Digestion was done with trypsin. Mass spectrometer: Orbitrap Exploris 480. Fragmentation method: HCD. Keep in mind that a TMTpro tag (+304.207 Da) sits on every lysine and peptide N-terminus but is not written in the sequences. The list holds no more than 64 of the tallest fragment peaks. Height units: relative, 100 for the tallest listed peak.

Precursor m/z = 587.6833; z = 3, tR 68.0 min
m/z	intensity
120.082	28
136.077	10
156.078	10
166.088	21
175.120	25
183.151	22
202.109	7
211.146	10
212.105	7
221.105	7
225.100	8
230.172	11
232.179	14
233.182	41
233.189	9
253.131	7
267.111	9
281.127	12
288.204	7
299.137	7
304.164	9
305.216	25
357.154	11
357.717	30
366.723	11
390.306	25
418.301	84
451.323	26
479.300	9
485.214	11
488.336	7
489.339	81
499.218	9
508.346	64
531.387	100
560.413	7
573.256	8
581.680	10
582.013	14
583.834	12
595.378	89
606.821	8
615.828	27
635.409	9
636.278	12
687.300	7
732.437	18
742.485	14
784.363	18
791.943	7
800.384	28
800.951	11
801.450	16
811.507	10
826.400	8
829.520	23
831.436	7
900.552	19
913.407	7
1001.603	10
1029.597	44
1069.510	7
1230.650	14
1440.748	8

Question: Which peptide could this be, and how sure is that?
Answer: ILPGGSAEHSGK, probability 99%

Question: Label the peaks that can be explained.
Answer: b2 = 531.387 | y3 = 595.378 | b1 = 418.301 | y2 = 508.346 | b8 = 1029.597 | y4-H2O++ = 357.717 | y10++ = 615.828 | y1 = 451.323 | intact tag = 305.216 | a1 = 390.306 | b6 = 829.520 | internal-LP-CO = 183.151 | b7 = 900.552 | y4 = 732.437 | y10 = 1230.650 | b5 = 742.485 | p-H2O+++ isotope = 582.013 | b9++ = 583.834 | y4++ = 366.723 | a8 = 1001.603 | internal-LP = 211.146 | p-H2O+++ = 581.680 | b6-H2O = 811.507 | internal-PGGSAE = 499.218 | internal-EH = 267.111 | y10-H2O++ = 606.821 | internal-HS = 225.100 | internal-PGG = 212.105 | internal-PGGS = 299.137